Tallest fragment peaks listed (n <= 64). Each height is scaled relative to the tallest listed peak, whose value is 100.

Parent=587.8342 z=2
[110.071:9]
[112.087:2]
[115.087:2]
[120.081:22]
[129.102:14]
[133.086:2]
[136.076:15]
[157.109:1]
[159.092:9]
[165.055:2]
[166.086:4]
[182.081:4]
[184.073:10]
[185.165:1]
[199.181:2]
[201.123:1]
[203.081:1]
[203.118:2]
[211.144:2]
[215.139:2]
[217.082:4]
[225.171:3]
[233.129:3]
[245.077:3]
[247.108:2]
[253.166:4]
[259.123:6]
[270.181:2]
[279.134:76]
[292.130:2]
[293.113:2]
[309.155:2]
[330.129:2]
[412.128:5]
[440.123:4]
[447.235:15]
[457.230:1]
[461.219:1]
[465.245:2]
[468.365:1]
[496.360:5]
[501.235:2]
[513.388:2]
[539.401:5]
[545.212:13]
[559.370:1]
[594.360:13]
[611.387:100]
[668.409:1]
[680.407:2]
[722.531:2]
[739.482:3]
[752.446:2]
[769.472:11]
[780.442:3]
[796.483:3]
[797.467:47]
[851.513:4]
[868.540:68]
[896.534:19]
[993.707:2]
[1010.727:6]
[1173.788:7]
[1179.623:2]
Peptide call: RLILDWVPY (99%)
Monoisotopic mass: 1173.6546 Da | Precursor mass error: -0.7 ppm | Explained intensity: 66% | Bonds covered: 5 of 8 | Measured neutral mass: 1173.654 Da | Residues whose order the peaks leave open: R1-L4
Identified fragments:
- 112.087: immonium R-17
- 136.076: immonium Y
- 159.092: immonium W
- 182.081: y1
- 253.166: b2-17
- 279.134: y2
- 468.365: a4
- 496.360: b4
- 594.360: b5-17
- 611.387: b5
- 769.472: a6
- 780.442: b6-17
- 797.467: b6
- 868.540: a7
- 896.534: b7

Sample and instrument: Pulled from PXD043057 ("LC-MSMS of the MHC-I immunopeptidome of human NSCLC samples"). The biological source of the sample is Homo sapiens. Experimental condition: material: lung tumor tissue; clinical group: non-small cell lung carcinoma; extract: MHC class I immunoprecipitation (W6/32), eluted peptides. Which protease was used? None; the peptides were measured undigested. Acquired on orbitrap.